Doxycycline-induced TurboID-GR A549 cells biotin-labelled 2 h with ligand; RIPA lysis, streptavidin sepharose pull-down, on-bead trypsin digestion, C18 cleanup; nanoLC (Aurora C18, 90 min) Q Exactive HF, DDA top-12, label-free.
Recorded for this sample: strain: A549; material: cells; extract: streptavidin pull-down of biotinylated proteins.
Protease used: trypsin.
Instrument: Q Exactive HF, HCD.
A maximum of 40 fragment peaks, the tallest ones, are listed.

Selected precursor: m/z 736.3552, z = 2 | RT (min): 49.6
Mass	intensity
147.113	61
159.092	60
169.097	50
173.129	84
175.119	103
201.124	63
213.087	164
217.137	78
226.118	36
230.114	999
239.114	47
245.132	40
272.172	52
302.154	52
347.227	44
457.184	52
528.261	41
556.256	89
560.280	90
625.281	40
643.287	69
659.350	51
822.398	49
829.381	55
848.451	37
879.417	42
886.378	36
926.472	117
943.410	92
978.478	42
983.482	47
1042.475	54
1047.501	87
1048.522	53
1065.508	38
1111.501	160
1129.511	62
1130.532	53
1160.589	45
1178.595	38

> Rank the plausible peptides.
HTAM(ox)VSWGGVSIPN (prob. 0.99)

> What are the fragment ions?
m/z 159.092: imm W
m/z 173.129: internal SI-CO
m/z 201.124: internal SI
m/z 213.087: y2-NH3
m/z 230.114: y2
m/z 239.114: b2
m/z 457.184: b4
m/z 528.261: a5
m/z 556.256: b5
m/z 625.281: b6-H2O
m/z 643.287: b6
m/z 879.417: b9-CH4SO
m/z 943.410: b9
m/z 978.478: b10-CH4SO
m/z 1042.475: b10
m/z 1065.508: b11-CH4SO
m/z 1111.501: b11-H2O
m/z 1129.511: b11
m/z 1178.595: b12-CH4SO

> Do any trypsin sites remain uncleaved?
No missed cleavages.